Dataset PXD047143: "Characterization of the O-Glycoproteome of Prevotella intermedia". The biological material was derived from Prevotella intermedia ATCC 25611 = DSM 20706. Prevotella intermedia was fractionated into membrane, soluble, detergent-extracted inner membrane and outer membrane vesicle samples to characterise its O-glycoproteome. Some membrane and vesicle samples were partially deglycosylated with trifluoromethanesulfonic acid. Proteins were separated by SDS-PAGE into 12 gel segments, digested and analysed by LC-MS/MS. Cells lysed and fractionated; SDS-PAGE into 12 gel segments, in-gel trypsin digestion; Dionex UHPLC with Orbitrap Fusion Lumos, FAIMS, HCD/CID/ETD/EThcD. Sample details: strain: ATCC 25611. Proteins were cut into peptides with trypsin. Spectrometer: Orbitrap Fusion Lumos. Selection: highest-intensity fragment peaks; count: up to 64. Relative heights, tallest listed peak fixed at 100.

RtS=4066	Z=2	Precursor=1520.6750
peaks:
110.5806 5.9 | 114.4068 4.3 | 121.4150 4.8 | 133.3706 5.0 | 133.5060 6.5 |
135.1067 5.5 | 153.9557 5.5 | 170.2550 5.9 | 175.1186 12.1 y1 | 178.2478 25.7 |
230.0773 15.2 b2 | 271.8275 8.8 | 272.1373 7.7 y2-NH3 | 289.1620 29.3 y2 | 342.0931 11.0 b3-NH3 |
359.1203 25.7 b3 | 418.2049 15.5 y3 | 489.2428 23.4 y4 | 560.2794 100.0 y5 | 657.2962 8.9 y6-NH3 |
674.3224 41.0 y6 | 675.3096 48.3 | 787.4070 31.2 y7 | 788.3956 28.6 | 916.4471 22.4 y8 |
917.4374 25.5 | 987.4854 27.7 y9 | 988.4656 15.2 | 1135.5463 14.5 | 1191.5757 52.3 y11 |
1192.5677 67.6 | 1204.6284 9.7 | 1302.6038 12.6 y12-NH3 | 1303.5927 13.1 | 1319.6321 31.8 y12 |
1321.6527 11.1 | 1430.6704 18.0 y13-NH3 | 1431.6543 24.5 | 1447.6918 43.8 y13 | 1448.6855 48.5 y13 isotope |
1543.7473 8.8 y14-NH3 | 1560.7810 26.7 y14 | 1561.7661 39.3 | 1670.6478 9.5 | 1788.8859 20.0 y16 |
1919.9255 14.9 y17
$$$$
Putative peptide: DNEVNDMMATMN[Deamidated]LIQQGFAEINAAENR (0.60) or DNEVNDMMATMNLIQ[Deamidated]QGFAEINAAENR (0.30)
Protein match: Lipoprotein (CTI16_02160, A0A0T7AN79)
Residues: 42-68
Neutral mass: 3039.335 Da